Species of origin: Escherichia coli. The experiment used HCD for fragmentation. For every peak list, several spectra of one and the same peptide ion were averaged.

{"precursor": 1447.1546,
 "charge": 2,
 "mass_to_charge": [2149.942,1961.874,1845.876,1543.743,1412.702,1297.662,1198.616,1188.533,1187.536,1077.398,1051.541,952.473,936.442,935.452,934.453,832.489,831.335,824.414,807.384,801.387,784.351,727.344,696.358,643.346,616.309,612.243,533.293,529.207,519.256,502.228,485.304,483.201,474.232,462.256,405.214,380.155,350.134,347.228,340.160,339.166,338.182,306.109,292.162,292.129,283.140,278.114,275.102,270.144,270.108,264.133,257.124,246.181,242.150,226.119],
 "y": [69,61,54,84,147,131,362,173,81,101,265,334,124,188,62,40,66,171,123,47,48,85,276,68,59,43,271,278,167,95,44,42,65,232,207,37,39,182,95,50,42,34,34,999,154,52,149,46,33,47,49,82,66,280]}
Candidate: YQLNPQGMDTSN(deam)MDVFVQQYADTVK 99%
Chemical formula: C125H189N31O44S2
Theoretical neutral mass: 2892.2946 Da
Bond coverage: 18 of 24
Source protein: Thiol:disulfide interchange protein DsbA (dsbA, P0AEG4)
Residues: 178-202
Order not fixed by the main ion series: Y1-Q2, D9-N12, D14-V15, V24-K25
Peak assignments:
- PQ internal, 226.119
- QL internal, 242.150
- y_2, 246.181
- QQ internal, 257.124
- a_2, 264.133
- b_2-NH3, 275.102
- PQG internal, 283.140
- b_2, 292.129
- NPQ internal, 340.160
- y_3, 347.228
- YAD internal, 350.134
- b_3, 405.214
- y_4, 462.256
- b_4-NH3, 502.228
- b_4, 519.256
- PQGMD internal, 529.207
- y_5, 533.293
- b_5, 616.309
- y_6, 696.358
- b_6-NH3, 727.344
- b_7, 801.387
- y_7-NH3, 807.384
- y_7, 824.414
- y_8-NH3, 935.452
- y_8-NH3 iso1, 936.442
- y_8, 952.473
- y_9, 1051.541
- y_10, 1198.616
- y_12, 1412.702
- y_13, 1543.743
- y_17, 1961.874
- y_19, 2149.942